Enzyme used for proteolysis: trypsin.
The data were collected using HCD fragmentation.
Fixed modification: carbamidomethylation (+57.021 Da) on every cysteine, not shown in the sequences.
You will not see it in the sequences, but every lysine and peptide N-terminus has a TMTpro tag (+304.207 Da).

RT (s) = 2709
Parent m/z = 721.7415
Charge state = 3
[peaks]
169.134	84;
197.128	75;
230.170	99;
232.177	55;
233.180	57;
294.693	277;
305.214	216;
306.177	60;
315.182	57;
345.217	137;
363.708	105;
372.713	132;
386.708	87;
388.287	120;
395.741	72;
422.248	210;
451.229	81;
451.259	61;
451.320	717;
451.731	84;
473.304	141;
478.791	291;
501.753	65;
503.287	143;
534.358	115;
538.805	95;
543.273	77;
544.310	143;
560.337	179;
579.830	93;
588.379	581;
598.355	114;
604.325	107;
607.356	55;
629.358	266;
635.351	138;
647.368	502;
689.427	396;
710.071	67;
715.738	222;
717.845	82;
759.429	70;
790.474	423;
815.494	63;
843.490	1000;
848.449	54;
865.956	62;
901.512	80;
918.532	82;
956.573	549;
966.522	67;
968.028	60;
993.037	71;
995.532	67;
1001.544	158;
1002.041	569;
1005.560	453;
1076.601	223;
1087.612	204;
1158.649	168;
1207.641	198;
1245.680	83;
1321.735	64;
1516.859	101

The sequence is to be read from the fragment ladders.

The precursor ion (m/z 721.7415, charge 3+) has a neutral mass of 2162.203 Da.

y ladder, read from the C-terminal end, beginning with water plus a proton (19.018):
y1 451.320: +432.302 = K(+304.21)
y2 588.379: +137.059 = H
y3 689.427: +101.048 = T
y4 790.474: +101.047 = T
y5 918.532: +128.058 = Q
y6 1005.560: +87.028 = S
y7 1076.601: +71.041 = A
y8 1207.641: +131.040 = M
y? 1516.859: +309.218 = a stretch that the mass alone does not identify
Taking the last y ion from MH+ leaves 646.35 = a stretch that the mass alone does not identify

b ladder (N-terminus first), start = proton (1.007):
b2 473.304: +472.297 = a gap that could be A + P, after taking off the terminal +304.21
b3 560.337: +87.033 = S
b4 647.368: +87.031 = S
b6 843.490: +196.122 = a gap that could be P + V
b7 956.573: +113.083 = L/I
b8 1087.612: +131.039 = M
b9 1158.649: +71.037 = A
b10 1245.680: +87.031 = S

The steps fix [472.297 Da]SS[196.122 Da]LMASQTTHK, where a mass stands for residues that they leave open. L is written for L/I.

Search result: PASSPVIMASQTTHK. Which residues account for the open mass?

Gap 472.297 -> [+304.2071]-PA (472.297)
Gap 196.122 -> PV (196.121)
The peptide's calculated mass is 2162.201 Da.

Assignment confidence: firm
Peak assignments: 169.134 int(PV-CO), 197.128 int(PV), 294.693 y2 2+, 305.214 cleaved tag, 345.217 y3 2+, 395.741 y4 2+, 451.259 y5-NH3 2+, 451.320 y1, 473.304 b2, 503.287 y6 2+, 538.805 y7 2+, 560.337 b3, 588.379 y2, 604.325 y8 2+, 629.358 b4-H2O, 647.368 b4, 689.427 y3, 715.738 parent-H2O 3+, 790.474 y4, 815.494 a6, 843.490 b6, 901.512 y5-NH3, 918.532 y5, 956.573 b7, 1005.560 y6, 1076.601 y7, 1087.612 b8, 1158.649 b9, 1207.641 y8, 1245.680 b10, 1516.859 y11